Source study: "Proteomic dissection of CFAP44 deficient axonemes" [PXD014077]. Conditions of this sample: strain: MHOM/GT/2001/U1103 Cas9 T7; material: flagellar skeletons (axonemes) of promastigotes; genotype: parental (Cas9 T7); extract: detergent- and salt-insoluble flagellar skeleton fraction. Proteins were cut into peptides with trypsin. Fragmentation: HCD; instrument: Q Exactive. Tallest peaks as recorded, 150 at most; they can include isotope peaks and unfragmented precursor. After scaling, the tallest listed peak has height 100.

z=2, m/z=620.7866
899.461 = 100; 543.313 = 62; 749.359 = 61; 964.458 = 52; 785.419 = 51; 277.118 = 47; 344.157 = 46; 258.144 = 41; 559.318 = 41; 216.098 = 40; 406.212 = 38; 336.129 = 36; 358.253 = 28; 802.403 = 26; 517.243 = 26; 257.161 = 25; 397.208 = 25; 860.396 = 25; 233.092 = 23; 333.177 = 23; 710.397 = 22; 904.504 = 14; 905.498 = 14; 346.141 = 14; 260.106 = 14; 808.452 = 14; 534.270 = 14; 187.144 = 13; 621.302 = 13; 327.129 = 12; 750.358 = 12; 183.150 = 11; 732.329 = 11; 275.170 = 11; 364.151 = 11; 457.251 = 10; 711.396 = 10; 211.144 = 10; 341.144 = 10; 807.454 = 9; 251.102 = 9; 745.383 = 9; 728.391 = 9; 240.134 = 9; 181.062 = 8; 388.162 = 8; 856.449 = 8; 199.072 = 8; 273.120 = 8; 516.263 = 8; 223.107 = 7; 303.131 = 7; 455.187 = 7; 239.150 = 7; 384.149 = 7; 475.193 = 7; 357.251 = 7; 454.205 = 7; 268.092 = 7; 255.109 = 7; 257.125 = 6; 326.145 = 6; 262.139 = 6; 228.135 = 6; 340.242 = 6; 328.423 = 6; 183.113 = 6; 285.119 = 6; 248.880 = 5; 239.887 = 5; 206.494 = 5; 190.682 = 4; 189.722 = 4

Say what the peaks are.
275.170 (y2), 406.212 (y3), 534.270 (y4), 749.359 (y6), 964.458 (y8), 277.118 (b2), 364.151 (b3), 257.161 (y2-18), 258.144 (y2-17), 516.263 (y4-18), 517.243 (y4-17), 732.329 (y6-17), 860.396 (y7-17), 346.141 (b3-18), 285.119 (internal SQS-18), 303.131 (internal SQS), 326.145 (internal QSQ-18), 344.157 (internal QSQ), 388.162 (internal QQM), 475.193 (internal SQQM), 750.358 (y6 iso1)

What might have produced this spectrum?
[Acetyl]-AYSQSQQMQK
Est. probability: 99%
Likely also present: ITGNAGGGAPLADK [z=2] - 262.139 (y2), 333.177 (y3), 543.313 (y5), 728.391 (y8), 785.419 (y9), 856.449 (y10)